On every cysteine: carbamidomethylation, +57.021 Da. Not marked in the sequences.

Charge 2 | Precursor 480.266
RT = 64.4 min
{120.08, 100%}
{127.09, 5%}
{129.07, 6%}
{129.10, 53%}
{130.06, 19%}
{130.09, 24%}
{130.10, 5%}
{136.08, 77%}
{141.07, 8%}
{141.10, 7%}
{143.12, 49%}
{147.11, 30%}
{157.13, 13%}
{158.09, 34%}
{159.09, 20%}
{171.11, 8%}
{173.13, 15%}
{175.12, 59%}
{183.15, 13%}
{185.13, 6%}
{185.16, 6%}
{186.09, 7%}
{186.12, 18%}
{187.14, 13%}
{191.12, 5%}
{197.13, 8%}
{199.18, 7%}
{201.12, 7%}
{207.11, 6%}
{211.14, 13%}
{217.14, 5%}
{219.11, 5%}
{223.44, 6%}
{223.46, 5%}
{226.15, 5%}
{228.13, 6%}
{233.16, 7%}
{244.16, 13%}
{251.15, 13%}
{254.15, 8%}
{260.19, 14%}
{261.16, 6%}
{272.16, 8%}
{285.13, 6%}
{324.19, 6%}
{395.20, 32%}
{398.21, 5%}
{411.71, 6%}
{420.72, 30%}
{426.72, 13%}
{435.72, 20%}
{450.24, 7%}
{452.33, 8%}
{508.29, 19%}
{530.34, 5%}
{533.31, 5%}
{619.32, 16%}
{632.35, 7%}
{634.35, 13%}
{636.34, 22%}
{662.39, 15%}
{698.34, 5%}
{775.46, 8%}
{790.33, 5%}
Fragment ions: 175.12 (y1 +R), 395.20 (y3 +GY), 508.29 (y4 +I), 636.34 (y5 +Q), 324.19 (b3 +[Gln->pyro-Glu]-QLV), 158.09 (y1-NH3), 619.32 (y5-NH3), 207.11 (b2-H2O), 197.13 (a2), 136.08 (imm Y)
Candidates:
#1 [Gln->pyro-Glu]-QLVQIGYR 0.95
Mods: cyclisation to pyroglutamate on the N-terminus | Chemical formula: C44H70N12O12 | Intensity explained: 28% | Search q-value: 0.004 | Neutral mass: 958.517 Da

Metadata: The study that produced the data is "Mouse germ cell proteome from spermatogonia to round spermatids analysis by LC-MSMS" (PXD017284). Material from Mus musculus was analysed. Sample conditions: material: male germ cells; fraction: fraction 5. Digestion protease: trypsin. Instrument used: Q Exactive HF. Fragmentation used: HCD.